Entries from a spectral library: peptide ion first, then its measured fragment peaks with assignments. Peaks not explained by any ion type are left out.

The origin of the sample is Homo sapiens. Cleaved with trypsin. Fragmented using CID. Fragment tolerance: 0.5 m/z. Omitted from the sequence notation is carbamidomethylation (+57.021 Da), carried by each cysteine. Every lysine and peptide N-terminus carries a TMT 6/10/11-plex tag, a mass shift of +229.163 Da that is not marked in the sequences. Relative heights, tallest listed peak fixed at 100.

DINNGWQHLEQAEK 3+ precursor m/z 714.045
376.3/24(y1+) 505.3/26(y2+) 506.3/8(y2+ isotope)
542.3/13(y7++) 576.1/50(y3+) 598.2/100(b8++)
654.7/56(b9++) 699.2/6(y9++) 704.3/26(y4+)
743.3/13(b5+) 744.3/7(b5+ isotope) 783.3/39(b11++)
815.4/10(y5-H2O+) 818.8/29(b12++) 833.3/56(y5+)
929.3/12(b6+) 946.4/20(y6+) 1057.5/25(b7+)
Certainty: 0.99

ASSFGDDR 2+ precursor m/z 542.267
175.1/15(y1+) 290.2/61(y2+) 301.2/3(b1+)
475.3/3(b3+) 533.3/10(p-H2O++) 622.2/4(b4+)
783.3/3(y7+) 794.3/100(b6+) 909.3/15(b7+)
910.3/2(b7+ isotope)
Certainty: 0.99

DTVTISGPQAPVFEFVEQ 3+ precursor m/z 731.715
258.1/11(y2-H2O+) 276.0/10(y2+) 375.2/7(y3+)
505.1/7(y4-NH3+) 522.1/10(y4+) 545.3/10(b3+)
565.1/11(b9++) 600.6/100(b10++) 646.2/10(b4+)
651.2/7(y5+) 698.6/13(b12++) 759.3/39(b5+)
760.5/23(b5+ isotope) 798.2/7(y6+) 827.3/9(b14-H2O++)
836.3/10(b14++) 846.3/26(b6+) 847.3/9(b6+ isotope)
903.3/19(b7+) 910.2/45(b15++) 959.9/45(b16++)
994.4/33(y8+) 1199.6/10(b10+)
Certainty: 0.99

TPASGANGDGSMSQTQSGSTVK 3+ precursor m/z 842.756
331.4/15(b1+) 376.4/100(y1+) 377.3/23(y1+ isotope)
475.4/42(y2+) 476.4/14(y2+ isotope) 499.3/17(b3+)
500.4/6(b3+ isotope) 576.4/26(y3+) 577.5/10(y3+ isotope)
586.4/7(b4+) 663.4/19(y4+) 664.5/9(y4+ isotope)
714.4/12(b6+) 720.4/36(y5+) 787.8/21(b15-H2O++ or b15-NH3++)
789.5/6(y6-H2O+) 796.8/44(b15++) 807.5/33(y6+)
808.6/20(y6+ isotope) 828.4/10(b7+) 904.4/66(b17++)
935.5/11(y7+) 936.5/8(y7+ isotope) 976.4/22(b19++)
1036.5/10(y8+) 1144.5/6(b11+) 1275.5/12(b12+)
1490.7/6(b14+)
Certainty: 0.99

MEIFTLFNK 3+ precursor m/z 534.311
319.3/19(y3++) 376.1/48(y1+) 377.2/4(y1+ isotope)
426.2/10(y5++ or b5++) 473.7/100(b6-H2O++) 482.8/26(b6++)
490.3/79(y2+) 491.3/8(y2+ isotope) 556.3/34(y7++ or b7++)
603.2/3(b3+) 613.4/31(b8++) 620.2/15(y3-NH3+)
621.2/3(y3-NH3+ isotope) 637.2/49(y3+) 638.2/12(y3+ isotope)
833.3/16(b5-H2O+ or y5-H2O+) 851.3/16(b5+ or y5+) 964.4/27(b6+)
965.4/6(b6+ isotope)
Certainty: 0.98